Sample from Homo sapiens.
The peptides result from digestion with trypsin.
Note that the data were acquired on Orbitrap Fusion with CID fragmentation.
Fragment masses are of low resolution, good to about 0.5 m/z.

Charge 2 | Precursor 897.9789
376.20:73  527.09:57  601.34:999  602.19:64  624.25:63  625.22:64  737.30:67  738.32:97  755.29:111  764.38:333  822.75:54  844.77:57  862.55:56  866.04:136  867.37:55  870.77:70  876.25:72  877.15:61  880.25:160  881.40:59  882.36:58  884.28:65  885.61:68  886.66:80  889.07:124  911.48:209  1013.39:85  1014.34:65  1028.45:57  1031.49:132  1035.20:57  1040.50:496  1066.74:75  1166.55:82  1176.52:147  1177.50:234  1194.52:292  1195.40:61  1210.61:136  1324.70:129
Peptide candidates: {"ELEVNGIEFYPQK[TMT6plex]": 0.99}
PTMs: a TMT 6/10/11-plex tag on K13; Mass error: +1.7 ppm; Matched intensity: 77%; Backbone bonds with an ion: 7 of 12; Source protein: Neuronal-specific septin-3 (SEPTIN3, Q9UH03); Organism: Homo sapiens; Order not fixed by the main ion series: E1-V4, G6-I7, P11-Q12
Matched peaks: 376.20 (y1), 601.34 (y3), 764.38 (y4), 911.48 (y5), 1040.50 (y6), 1210.61 (y8), 1324.70 (y9), 755.29 (b7), 884.28 (b8), 1031.49 (b9), 1194.52 (b10), 624.25 (b6-H2O), 625.22 (b6-NH3), 737.30 (b7-H2O), 738.32 (b7-NH3), 867.37 (b8-NH3), 1013.39 (b9-H2O), 1176.52 (b10-H2O), 1177.50 (b10-NH3), 1166.55 (a10), 889.07 (p-H2O^2), 602.19 (y3+i), 1195.40 (b10+i)